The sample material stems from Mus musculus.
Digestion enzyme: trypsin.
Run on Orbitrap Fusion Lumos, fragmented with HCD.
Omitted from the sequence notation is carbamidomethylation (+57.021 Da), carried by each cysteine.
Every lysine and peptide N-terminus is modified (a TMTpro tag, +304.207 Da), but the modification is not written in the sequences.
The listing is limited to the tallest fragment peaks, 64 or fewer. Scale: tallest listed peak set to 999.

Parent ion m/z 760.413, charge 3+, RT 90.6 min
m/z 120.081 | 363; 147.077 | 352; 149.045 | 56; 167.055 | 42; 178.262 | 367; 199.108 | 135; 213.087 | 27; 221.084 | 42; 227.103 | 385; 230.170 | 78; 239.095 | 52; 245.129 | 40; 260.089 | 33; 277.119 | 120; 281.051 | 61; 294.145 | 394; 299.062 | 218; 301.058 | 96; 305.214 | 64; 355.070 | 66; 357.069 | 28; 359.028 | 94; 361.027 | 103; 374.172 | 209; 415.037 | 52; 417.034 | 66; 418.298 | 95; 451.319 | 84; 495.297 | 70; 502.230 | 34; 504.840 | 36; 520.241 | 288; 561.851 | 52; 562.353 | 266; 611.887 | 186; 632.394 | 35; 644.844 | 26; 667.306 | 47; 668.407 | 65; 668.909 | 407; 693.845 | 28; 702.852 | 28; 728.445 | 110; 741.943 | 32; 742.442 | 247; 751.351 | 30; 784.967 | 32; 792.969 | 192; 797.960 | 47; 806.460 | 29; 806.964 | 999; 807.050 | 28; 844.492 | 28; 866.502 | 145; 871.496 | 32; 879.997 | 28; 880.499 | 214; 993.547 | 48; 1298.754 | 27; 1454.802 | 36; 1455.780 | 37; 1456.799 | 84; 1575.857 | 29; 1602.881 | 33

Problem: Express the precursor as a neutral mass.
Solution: It is 2278.217 Da, since (m/z − 1.00728) × 3 gives that value.

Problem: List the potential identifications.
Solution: LTGKDVNFEFPEFQ
Certainty: near certain
Runners-up: -

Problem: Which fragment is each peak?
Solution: 120.081 immonium F, 147.077 y1, 199.108 int. PE-CO, 227.103 int. PE, 245.129 int. FP, 277.119 y2-NH3, 294.145 y2, 305.214 cleaved tag, 374.172 int. EFP, 418.298 b1, 502.230 y4-H2O, 504.840 b4++, 520.241 y4, 562.353 b5++, 611.887 b6++, 667.306 y5, 668.909 b7++, 742.442 b8++, 797.960 b9-H2O++, 806.964 b9++, 871.496 b10-H2O++, 880.499 b10++, 993.547 b12++

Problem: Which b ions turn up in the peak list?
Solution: b1, b4, b5, b6, b7, b8, b9, b10 and b12.

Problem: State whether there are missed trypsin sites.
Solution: 1 found, after K4.

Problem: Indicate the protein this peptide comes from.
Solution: Small ribosomal subunit protein eS7 (Rps7, P62082), residues 180 to 193.